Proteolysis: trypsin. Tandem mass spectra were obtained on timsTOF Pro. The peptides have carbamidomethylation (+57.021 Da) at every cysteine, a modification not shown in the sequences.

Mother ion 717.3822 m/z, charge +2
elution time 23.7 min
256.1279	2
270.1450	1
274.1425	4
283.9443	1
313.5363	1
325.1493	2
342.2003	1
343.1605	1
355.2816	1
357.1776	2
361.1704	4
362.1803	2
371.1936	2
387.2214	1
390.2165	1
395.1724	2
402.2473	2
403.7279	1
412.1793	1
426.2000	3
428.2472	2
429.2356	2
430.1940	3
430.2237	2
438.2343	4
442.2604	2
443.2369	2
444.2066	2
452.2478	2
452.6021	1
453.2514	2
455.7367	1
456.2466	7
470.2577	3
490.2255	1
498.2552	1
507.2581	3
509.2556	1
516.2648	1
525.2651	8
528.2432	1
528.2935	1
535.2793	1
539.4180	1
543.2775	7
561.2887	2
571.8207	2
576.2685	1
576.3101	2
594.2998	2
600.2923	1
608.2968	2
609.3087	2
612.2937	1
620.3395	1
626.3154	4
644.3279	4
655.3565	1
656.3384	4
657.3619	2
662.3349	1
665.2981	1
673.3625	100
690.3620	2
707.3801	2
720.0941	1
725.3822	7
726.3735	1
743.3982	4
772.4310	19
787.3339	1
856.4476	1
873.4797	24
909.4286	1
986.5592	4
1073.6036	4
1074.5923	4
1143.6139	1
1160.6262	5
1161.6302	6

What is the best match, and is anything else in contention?
SSVSSLTVPSSNIR, 99%

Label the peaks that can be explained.
673.3625 is y6, 873.4797 is y8, 772.4310 is y7, 543.2775 is b6-H2O, 1161.6302 is y11 13C, 1160.6262 is y11, 274.1425 is b3, 361.1704 is b4, 656.3384 is y6-NH3, 986.5592 is y9, 644.3279 is b7-H2O, 1073.6036 is y10, 743.3982 is b8-H2O, 430.1940 is b5-H2O, 402.2473 is y3, 576.3101 is y5, 256.1279 is b3-H2O, 371.1936 is int. VPSS, 561.2887 is b6, 856.4476 is y8-NH3, 528.2935 is y10-H2O++, 343.1605 is b4-H2O, 387.2214 is int. VSSL, 655.3565 is y6-H2O, 662.3349 is b7